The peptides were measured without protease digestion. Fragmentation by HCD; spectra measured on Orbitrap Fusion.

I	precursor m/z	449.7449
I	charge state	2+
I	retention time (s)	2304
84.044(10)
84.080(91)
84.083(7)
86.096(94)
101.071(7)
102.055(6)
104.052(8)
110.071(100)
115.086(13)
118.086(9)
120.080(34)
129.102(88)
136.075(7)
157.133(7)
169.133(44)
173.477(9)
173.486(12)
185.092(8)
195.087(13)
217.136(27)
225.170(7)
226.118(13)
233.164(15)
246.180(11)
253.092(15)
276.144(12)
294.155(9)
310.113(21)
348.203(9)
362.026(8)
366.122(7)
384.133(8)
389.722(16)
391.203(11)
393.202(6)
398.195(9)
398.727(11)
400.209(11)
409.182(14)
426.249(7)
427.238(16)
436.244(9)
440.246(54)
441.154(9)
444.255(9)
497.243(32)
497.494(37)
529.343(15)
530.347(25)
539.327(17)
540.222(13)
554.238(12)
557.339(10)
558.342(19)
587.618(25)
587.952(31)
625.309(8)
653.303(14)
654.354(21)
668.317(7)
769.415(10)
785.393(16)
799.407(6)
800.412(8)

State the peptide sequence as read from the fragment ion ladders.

At charge 2+, a precursor m/z of 449.7449 gives a neutral mass of 897.475 Da.

Reading from the C-terminal end, the y series starts at water plus a proton (19.018):
y1 118.086: +99.068 = V
y2 246.180: +128.094 = K
y? 539.327: +293.147 = a gap, perhaps H + R
y? 654.354: +115.027 = D
y? 785.393: +131.039 = M
Final y -> MH+: 113.09 = L/I

With a proton (1.007) as the starting point, the b ladder from the N-terminus reads:
b? 554.238: +553.231 = a gap, not read here
b? 653.303: +99.065 = V
From: last b ion; to: whole peptide (MH+ - H2O); difference: 227.17 = a gap, perhaps K + V

Between the cleavages of b 554.238 and y 539.327, by the precursor mass: 194.08 = a gap, perhaps G + H

The steps fix LMD[194.08]VKV, where a mass stands for residues that they leave open. Each L may be isoleucine.

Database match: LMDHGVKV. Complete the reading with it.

194.08 = HG (calculated 194.080)
Peptide mass: 897.474 Da (calculated).

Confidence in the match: firm
Fragment assignments:
| m/z | ion |
|---|---|
| 84.080 | Imm-K-NH3 |
| 86.096 | Imm-L/I |
| 104.052 | Imm-M |
| 110.071 | Imm-H |
| 118.086 | y1 |
| 217.136 | a2 |
| 246.180 | y2 |
| 294.155 | internal-HGV |
| 310.113 | internal-DHG |
| 384.133 | internal-MDH |
| 391.203 | b7^2+ |
| 393.202 | y7^2+ |
| 409.182 | internal-DHGV |
| 441.154 | internal-MDHG |
| 539.327 | y5 |
| 554.238 | b5 |
| 625.309 | a6 |
| 653.303 | b6 |
| 654.354 | y6 |
| 785.393 | y7 |